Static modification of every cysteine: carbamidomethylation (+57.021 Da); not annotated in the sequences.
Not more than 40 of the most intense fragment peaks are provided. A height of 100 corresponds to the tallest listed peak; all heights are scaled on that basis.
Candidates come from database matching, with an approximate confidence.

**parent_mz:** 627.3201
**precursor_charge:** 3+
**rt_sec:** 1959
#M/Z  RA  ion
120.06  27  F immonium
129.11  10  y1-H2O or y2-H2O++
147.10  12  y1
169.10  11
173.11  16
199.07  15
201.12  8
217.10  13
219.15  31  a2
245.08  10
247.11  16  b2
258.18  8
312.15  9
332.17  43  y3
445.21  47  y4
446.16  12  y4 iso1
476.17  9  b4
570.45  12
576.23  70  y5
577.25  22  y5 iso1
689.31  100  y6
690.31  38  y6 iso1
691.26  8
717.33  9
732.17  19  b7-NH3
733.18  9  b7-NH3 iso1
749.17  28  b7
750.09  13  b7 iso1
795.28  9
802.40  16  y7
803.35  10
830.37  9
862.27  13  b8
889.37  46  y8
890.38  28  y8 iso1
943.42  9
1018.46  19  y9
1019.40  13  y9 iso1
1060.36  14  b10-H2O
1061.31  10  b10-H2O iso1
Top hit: VFNDSGEIESIIMLGQK
Est. probability: 0.99
Molecular formula: C82H134N20O28S; Calculated monoisotopic mass: 1878.9397 Da; Matched intensity: 81%; Cleavages seen: 11 of 16; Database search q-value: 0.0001; Organism: Drosophila melanogaster; Order not fixed by the main ion series: V1-F2, N3-D4, S5-E7, G15-Q16

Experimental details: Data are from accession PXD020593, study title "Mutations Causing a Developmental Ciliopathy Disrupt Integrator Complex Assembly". The study's record names Drosophila melanogaster and Homo sapiens. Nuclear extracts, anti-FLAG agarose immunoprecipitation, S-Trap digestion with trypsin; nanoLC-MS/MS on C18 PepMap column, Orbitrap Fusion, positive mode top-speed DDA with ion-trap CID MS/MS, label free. Experimental condition: strain: S2. Digest: trypsin. Which instrument? Orbitrap Fusion. Expect fragment mass errors of up to 0.5 m/z.